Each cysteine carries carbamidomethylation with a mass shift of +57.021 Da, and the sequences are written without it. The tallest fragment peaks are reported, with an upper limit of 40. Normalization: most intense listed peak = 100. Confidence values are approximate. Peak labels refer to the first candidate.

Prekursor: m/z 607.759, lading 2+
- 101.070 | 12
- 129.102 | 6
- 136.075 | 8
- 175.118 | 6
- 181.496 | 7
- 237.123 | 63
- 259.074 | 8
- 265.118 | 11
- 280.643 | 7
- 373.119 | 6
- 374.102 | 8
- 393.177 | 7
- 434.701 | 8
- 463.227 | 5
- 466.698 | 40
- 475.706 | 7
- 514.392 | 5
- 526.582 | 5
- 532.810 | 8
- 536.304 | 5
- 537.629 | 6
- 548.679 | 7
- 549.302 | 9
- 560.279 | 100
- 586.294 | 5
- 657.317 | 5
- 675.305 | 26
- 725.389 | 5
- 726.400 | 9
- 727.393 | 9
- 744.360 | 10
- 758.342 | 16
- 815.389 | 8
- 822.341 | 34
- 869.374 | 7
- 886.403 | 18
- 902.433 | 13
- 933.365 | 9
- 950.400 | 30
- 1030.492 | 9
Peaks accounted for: y_1+ (175.118), y_4+ (463.227), y_5+ (560.279), y_5++ (280.643), y_6+ (675.305), y_7+ (822.341), y_8+ (950.400), y_8++ (475.706), b_2+ (265.118), b_3+ (393.177), y_7-CH4SO+ (758.342), y_8-CH4SO+ (886.403), y_8-NH3+ (933.365), y_8-H2O++ (466.698), a_2+ (237.123), imm(Q) (101.070), imm(Y) (136.075)
Sequence: TYQM(+15.99)DPSNSR
Probability correct: 0.99
Other candidates: none
Modifications: oxidation on M4
Formula: C48H75N15O20S
Calculated monoisotopic mass: 1213.5034 Da
Matched intensity: 70%
Bond coverage: 6 of 9
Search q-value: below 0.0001
Species: Toxoplasma gondii
Stretches of unproven order: T1-Y2, S7-S9

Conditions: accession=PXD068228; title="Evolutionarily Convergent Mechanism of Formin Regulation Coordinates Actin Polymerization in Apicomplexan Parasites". The sample derives from Toxoplasma gondii ME49. Sample conditions: strain: ME49; extract: in-gel tryptic digest. The protease used was trypsin. The mass spectrometer used for acquisition was Orbitrap Eclipse.